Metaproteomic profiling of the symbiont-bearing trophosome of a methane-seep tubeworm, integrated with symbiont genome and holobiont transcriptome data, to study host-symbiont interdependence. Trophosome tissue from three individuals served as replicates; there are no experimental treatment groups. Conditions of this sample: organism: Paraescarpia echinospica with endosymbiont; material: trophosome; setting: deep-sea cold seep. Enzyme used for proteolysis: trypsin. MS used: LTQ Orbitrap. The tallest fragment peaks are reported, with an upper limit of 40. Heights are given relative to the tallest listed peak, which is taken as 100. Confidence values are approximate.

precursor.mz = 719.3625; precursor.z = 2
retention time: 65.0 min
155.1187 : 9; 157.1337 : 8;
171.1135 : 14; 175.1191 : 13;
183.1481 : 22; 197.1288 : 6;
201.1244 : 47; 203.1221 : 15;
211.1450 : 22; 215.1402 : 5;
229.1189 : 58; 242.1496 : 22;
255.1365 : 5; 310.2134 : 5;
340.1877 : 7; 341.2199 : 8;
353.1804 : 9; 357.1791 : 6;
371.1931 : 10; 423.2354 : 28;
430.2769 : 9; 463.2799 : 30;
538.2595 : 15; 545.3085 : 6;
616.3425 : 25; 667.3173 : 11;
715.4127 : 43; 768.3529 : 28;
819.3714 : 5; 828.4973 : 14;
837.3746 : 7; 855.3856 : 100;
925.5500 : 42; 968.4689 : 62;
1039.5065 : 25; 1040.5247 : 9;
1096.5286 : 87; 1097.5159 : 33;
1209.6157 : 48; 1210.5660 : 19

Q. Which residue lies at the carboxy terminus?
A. Residue: arginine (R).

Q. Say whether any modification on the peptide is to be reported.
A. No, none.

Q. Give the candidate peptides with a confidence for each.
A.
1. VELGALSTEDFTR (90%)

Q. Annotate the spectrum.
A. 175.1191 = y(1), 423.2354 = y(3), 538.2595 = y(4), 768.3529 = y(6), 855.3856 = y(7), 968.4689 = y(8), 1039.5065 = y(9), 1096.5286 = y(10), 1209.6157 = y(11), 229.1189 = b(2), 837.3746 = y(7)-H2O, 201.1244 = a(2), 171.1135 = internal-LG, 242.1496 = internal-LGA, 371.1931 = internal-ELGA

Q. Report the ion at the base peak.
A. The signal at m/z 855.3856 corresponds to y(7), namely the last 7 residues (STEDFTR), charge 1+.

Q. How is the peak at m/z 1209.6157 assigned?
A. What appears at m/z 1209.6157 is y(11), namely the last 11 residues (LGALSTEDFTR), charge 1+.

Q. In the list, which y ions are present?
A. y1, y3, y4, y6, y7, y8, y9, y10 and y11.

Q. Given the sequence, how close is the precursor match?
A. m/z (calc) = 719.3646; error = -3.0 ppm.